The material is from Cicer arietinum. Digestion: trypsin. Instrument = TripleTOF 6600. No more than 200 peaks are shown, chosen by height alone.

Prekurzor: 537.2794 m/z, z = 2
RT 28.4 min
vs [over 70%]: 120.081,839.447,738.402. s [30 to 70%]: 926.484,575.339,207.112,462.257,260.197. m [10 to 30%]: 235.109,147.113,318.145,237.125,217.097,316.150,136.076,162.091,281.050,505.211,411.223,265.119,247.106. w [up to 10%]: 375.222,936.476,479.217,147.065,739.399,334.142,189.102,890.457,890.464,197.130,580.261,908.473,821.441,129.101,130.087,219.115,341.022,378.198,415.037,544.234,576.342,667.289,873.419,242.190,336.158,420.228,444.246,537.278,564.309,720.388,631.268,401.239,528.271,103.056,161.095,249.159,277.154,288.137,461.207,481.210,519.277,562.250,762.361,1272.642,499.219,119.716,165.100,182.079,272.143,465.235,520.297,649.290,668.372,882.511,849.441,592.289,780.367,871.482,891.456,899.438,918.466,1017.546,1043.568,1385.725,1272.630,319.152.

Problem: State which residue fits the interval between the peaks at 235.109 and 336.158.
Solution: Observed difference: 101.049. Matching residue: threonine (T). Residue mass: 101.048.

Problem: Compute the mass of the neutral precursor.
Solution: (m/z − 1.00728) × 2 = 1072.544 Da.

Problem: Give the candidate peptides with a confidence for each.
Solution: FSTYLSDLK - near certain, 99%

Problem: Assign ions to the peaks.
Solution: 120.081 F immonium, 129.101 y1-H2O, 130.087 y1-NH3, 136.076 Y immonium, 147.113 y1, 207.112 a2, 217.097 b2-H2O, 235.109 b2, 237.125 TY-CO internal, 247.106 TY-H2O internal, 249.159 YL-CO internal, 260.197 y2, 265.119 TY internal, 277.154 YL internal, 316.150 LSD internal, 318.145 b3-H2O, 319.152 b3-H2O 13C, 336.158 b3, 375.222 y3, 411.223 y7-H2O++, 420.228 y7++, 444.246 y4-H2O, 462.257 y4, 465.235 STYL internal, 479.217 YLSD internal, 481.210 b4-H2O, 499.219 b4, 528.271 prec-H2O++, 537.278 prec++, 575.339 y5, 576.342 y5 13C, 720.388 y6-H2O, 738.402 y6, 821.441 y7-H2O, 839.447 y7, 908.473 y8-H2O, 926.484 y8

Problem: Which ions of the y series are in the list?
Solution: y1, y2, y3, y4, y5, y6, y7 and y8.

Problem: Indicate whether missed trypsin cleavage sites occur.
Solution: Count: 0.

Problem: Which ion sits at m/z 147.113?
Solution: The ion at m/z 147.113 is y1, corresponding to the last residue (K), charge 1+.

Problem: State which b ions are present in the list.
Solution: b2, b3 and b4.